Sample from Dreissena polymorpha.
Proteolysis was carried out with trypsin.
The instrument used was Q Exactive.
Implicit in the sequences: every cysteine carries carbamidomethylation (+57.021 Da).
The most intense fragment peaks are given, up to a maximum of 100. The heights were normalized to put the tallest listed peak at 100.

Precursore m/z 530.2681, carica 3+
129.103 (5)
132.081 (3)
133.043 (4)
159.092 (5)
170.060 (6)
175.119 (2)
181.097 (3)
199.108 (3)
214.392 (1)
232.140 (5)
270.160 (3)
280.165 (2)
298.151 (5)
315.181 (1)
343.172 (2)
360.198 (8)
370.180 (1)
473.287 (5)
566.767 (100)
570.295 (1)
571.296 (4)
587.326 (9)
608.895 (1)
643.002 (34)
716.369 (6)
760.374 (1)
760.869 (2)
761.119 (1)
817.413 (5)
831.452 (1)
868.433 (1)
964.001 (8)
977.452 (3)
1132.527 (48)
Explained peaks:
175.119 y1 +R
232.140 y2 +G
360.198 y3 +Q
473.287 y4 +I
587.326 y5 +N
716.369 y6 +E
817.413 y7 +T
977.452 y8 +C
315.181 b2 +WK
343.172 y3-NH3
570.295 y5-NH3
298.151 b2-NH3
133.043 imm. C(cam)
159.092 imm. W
Likeliest peptide: WKPTVCTENIQGR
Reliability: secure, 99%
Mods: only the fixed ones; Molecular formula: C68H109N21O21S; Mass error: -0.2 ppm; Intensity explained: 22%; Bond coverage: 9 of 12; Precursor neutral mass: 1587.782 Da